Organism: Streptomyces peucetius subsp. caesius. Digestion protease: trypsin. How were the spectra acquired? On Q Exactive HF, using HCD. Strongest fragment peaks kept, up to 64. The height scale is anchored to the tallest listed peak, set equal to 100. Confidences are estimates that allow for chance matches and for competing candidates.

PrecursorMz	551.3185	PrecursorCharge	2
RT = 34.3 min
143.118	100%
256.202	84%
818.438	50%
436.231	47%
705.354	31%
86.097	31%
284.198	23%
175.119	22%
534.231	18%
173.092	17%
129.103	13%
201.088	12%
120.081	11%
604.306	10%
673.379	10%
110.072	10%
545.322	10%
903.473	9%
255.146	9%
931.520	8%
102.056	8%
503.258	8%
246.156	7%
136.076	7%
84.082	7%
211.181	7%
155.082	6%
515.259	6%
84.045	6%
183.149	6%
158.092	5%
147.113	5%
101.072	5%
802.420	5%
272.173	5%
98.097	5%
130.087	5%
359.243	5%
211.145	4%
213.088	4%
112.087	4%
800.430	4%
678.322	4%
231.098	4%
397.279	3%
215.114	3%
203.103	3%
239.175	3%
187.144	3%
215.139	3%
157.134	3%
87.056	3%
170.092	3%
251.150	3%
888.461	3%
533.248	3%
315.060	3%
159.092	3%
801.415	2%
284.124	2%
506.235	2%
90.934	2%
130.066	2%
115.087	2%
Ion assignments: {"y1": 175.119, "y2": 272.173, "y5": 503.258, "y6": 604.306, "y7": 705.354, "y8": 818.438, "y9": 931.520, "b2": 284.198, "b3": 397.279, "y1-NH3": 158.092, "y2-NH3": 255.146, "y8-H2O": 800.430, "y8-NH3": 801.415, "a1": 143.118, "a2": 256.202, "internal-LT-CO": 187.144, "internal-TT": 203.103, "internal-LT": 215.139, "imm. L/I": 86.097, "imm. R-NH3": 112.087}
Leading candidate: [Carbamidomethyl]-LLLTTGSSPR - 0.85
Mods: carbamidomethylation on the N-terminus
Precursor mass error: +3.2 ppm
Explained intensity: 58%
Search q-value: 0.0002
Measured neutral mass: 1100.622 Da
Order taken from the database: G6-S8